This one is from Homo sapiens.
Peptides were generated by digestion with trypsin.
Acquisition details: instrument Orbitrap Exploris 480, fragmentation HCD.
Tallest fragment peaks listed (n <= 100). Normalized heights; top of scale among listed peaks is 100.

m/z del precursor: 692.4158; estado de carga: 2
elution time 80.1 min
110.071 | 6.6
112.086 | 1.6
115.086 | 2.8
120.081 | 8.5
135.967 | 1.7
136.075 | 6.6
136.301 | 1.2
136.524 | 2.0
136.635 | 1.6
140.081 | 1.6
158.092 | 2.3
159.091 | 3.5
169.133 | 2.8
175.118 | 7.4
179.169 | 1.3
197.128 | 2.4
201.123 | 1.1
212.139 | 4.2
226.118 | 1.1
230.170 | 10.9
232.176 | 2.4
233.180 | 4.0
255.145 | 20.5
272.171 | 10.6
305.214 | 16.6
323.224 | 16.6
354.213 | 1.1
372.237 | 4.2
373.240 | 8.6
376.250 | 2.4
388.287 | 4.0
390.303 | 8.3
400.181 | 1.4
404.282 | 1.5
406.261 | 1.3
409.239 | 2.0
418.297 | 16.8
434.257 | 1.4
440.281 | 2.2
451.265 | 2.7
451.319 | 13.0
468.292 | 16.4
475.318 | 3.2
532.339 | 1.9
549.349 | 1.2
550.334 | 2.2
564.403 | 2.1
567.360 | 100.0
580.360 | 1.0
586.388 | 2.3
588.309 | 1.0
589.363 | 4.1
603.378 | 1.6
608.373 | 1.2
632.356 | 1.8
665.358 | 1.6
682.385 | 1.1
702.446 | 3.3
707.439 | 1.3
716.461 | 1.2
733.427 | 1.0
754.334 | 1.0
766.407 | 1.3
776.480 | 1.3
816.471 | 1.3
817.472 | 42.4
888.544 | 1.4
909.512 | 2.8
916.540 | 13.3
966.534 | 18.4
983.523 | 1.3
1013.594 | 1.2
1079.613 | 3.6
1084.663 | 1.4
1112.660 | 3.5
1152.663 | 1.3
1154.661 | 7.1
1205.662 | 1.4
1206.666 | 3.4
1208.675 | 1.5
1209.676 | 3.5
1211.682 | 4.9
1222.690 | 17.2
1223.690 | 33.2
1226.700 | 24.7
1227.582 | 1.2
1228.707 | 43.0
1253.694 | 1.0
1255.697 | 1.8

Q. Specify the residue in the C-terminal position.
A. R, arginine.

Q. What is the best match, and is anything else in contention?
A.
  [TMTpro]-IGGGIDVPVPR [high]

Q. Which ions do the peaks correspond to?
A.
m/z 112.086: immonium R-NH3
m/z 158.092: y1-NH3
m/z 169.133: VP-CO internal
m/z 175.118: y1
m/z 197.128: VP internal
m/z 255.145: y2-NH3
m/z 272.171: y2
m/z 305.214: cleaved tag
m/z 354.213: y3-NH3
m/z 390.303: a1
m/z 418.297: b1
m/z 451.265: y4-NH3
m/z 468.292: y4
m/z 475.318: b2
m/z 532.339: b3
m/z 550.334: y5-NH3
m/z 567.360: y5
m/z 589.363: b4
m/z 665.358: y6-NH3
m/z 682.385: y6
m/z 702.446: b5
m/z 817.472: b6
m/z 888.544: a7
m/z 909.512: y9
m/z 916.540: b7
m/z 966.534: y10
m/z 1013.594: b8
m/z 1084.663: a9
m/z 1112.660: b9

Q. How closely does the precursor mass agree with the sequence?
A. Referenced to the computed m/z of 692.4176, the error is -2.6 ppm.

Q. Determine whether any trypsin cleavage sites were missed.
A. Missed sites: 0.

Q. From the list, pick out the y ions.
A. y1, y2, y4, y5, y6, y9 and y10.

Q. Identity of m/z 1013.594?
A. At m/z 1013.594: b8, corresponding to the first 8 residues (IGGGIDVP), charge 1+.